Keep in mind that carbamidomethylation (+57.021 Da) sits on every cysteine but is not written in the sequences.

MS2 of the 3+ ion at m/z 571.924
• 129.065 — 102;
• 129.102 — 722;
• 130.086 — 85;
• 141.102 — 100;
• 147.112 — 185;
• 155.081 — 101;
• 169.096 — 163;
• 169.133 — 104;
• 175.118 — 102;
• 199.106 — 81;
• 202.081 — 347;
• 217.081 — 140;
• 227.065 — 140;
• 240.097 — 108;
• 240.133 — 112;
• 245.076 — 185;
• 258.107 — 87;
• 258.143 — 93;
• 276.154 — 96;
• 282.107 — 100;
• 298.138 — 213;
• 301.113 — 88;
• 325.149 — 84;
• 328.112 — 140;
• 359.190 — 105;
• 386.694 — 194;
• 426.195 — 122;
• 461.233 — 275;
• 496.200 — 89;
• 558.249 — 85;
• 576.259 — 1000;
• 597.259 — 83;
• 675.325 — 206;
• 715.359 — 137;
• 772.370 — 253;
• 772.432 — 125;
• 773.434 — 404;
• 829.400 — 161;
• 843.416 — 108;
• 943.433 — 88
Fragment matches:
147.112: y1
276.154: y2
461.233: y4
576.259: y5
675.325: y6
386.694: y7(2+)
829.400: y8
245.076: b2
129.102: y1-H2O
130.086: y1-NH3
258.143: y2-H2O
558.249: y5-H2O
227.065: b2-H2O
328.112: b3-H2O
496.200: b5-H2O
217.081: a2
141.102: int. PA-CO
155.081: int. GP
169.096: int. PA
199.106: int. TP
240.097: int. EQ-H2O
258.107: int. EQ
298.138: int. PAE
301.113: int. N[+0.9840]GQ
426.195: int. PAEQ
597.259: int. PAEQNG
Likeliest peptide: EDTPAEQNGPVN[+0.9840]GQEK, probability 0.99
Mods: deamidation on N12 | Molecular formula: C69H108N20O31 | Calculated monoisotopic mass: 1712.7489 Da | Share of listed intensity explained: 70% | Backbone bonds with an ion: 8 of 15 | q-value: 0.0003 | Order not shown by the fragments: E1-D2, T3-N8, G13-Q14

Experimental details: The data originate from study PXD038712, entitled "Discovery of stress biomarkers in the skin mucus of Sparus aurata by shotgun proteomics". Sample from Sparus aurata. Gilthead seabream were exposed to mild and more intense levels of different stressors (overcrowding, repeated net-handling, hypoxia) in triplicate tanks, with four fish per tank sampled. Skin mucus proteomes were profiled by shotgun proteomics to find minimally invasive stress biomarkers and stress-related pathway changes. Protein cleavage by trypsin. Acquired on Q Exactive.